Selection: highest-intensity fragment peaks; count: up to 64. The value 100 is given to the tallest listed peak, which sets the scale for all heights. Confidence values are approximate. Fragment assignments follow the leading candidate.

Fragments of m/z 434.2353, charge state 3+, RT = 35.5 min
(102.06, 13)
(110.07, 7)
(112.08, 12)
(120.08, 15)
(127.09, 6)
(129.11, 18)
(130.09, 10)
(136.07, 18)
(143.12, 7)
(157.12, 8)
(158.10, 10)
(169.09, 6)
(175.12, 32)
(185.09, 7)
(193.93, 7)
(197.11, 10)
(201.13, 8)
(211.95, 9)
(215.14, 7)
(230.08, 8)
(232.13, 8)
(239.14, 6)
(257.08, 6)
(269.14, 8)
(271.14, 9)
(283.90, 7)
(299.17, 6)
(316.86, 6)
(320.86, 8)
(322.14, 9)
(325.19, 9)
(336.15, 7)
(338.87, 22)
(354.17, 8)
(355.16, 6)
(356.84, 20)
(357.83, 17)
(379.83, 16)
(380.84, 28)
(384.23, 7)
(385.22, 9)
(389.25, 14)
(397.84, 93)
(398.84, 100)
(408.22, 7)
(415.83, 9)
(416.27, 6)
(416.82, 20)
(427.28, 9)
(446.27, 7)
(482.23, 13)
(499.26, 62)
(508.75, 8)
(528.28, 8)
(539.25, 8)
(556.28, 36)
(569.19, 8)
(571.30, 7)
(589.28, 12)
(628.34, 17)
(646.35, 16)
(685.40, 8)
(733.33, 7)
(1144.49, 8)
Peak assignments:
  175.12 y1
  384.23 b4
  389.25 y3
  482.23 b5-NH3
  499.26 b5
  539.25 b6-NH3
  556.28 b6
  628.34 y5-H2O
  646.35 y5
Call: RGGIDGVEQLTR
Posterior probability: 99%
Modified residues: none
Formula: C53H93N19O19
Monoisotopic mass: 1299.6895 Da
Error: -4.2 ppm
Share of listed intensity explained: 22%
Bond coverage: 6 of 11
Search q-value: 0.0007
Source protein: Endonuclease NucS (nucS, Q8NR49)
Species: Corynebacterium glutamicum
Neutral mass: 1299.684 Da

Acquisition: This one is from Corynebacterium glutamicum ATCC 13032. The sample: strain: ATCC 13032; genotype: wild type; material: cells; medium: glucose minimal medium; time: late exponential phase; treatment: regular iron; dose: 36 µM iron. The digesting enzyme was trypsin. The spectra were recorded on TripleTOF 6600.